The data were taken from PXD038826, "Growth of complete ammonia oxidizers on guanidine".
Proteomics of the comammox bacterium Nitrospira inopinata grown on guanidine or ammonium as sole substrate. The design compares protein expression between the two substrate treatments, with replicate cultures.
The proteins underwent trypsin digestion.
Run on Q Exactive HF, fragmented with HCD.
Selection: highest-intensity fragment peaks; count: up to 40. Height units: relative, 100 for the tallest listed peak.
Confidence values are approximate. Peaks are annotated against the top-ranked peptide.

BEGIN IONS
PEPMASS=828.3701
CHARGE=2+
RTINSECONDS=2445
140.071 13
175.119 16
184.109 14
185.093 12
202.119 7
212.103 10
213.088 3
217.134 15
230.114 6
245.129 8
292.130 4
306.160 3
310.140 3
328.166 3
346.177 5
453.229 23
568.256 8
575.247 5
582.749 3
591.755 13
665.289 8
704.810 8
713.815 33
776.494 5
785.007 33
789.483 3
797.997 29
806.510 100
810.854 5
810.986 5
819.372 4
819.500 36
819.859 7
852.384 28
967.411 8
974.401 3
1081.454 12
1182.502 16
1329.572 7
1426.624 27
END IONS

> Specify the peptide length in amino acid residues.
13 amino acid residues.

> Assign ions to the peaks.
175.119	y1
306.160	y2
453.229	y3
568.256	y4
852.384	y6
967.411	y7
1081.454	y8
1182.502	y9
591.755	y9^2
1329.572	y10
665.289	y10^2
1426.624	y11
713.815	y11^2
230.114	b2
582.749	y9-H2O^2
704.810	y11-H2O^2
212.103	b2-H2O
213.088	b2-NH3
310.140	b3-NH3
202.119	a2
819.859	precursor-NH3^2
217.134	internal PF-CO
245.129	internal PF
328.166	internal TPF-H2O
346.177	internal TPF
575.247	internal PFTND

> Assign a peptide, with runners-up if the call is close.
#1 QTPFTNDHFDFMR	99%

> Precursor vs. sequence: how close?
Using the theoretical m/z of 828.3672, one obtains an error of +3.5 ppm.